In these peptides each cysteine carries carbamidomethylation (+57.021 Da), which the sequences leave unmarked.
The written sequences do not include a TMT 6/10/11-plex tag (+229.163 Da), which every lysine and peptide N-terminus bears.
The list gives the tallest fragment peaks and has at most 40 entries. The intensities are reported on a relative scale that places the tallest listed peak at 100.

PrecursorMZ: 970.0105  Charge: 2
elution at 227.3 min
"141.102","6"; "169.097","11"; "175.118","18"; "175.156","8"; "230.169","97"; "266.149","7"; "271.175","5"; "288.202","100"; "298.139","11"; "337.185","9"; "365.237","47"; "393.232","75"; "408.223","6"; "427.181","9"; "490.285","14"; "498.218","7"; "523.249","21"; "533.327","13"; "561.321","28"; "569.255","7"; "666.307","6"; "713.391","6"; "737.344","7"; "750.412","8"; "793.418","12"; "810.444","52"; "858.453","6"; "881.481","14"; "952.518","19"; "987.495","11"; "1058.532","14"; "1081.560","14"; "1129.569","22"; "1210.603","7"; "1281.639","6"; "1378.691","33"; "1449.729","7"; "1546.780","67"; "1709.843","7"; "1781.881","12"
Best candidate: YPAPAEEAAPPAAADLR (confidence 99%)
Mods: only the fixed ones | Precursor error: +0.8 ppm | Share of listed intensity explained: 94% | From protein: Flagellar associated protein (CHLRE_14g614850v5, A0A2K3CXH6) | Protein positions: 1282-1298 | Order taken from the database: P11-D15
Fragment annotation:
"141.102","6" <int. PA-CO>; "169.097","11" <int. PA>; "175.118","18" <y1+>; "175.156","8" <none>; "230.169","97" <intact tag>; "266.149","7" <int. PAP>; "271.175","5" <y2-NH3+>; "288.202","100" <y2+>; "298.139","11" <int. PAE>; "337.185","9" <int. PAPA>; "365.237","47" <a1+>; "393.232","75" <b1+>; "408.223","6" <int. PPAAA>; "427.181","9" <int. PAEE>; "490.285","14" <b2+>; "498.218","7" <int. PAEEA>; "523.249","21" <int. PPAAAD>; "533.327","13" <a3+>; "561.321","28" <b3+>; "569.255","7" <int. PAEEAA>; "666.307","6" <none>; "713.391","6" <y7+>; "737.344","7" <none>; "750.412","8" <none>; "793.418","12" <y8-NH3+>; "810.444","52" <y8+>; "858.453","6" <b6+>; "881.481","14" <y9+>; "952.518","19" <y10+>; "987.495","11" <b7+>; "1058.532","14" <b8+>; "1081.560","14" <y11+>; "1129.569","22" <b9+>; "1210.603","7" <y12+>; "1281.639","6" <y13+>; "1378.691","33" <y14+>; "1449.729","7" <y15+>; "1546.780","67" <y16+>; "1709.843","7" <none>; "1781.881","12" <none>

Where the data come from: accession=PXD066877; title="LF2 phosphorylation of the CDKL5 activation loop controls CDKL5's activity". This one is from Chlamydomonas reinhardtii. Experimental condition: method: TMT 6-plex, Q Exactive Plus. Cleavage enzyme: trypsin. Fragmentation: HCD.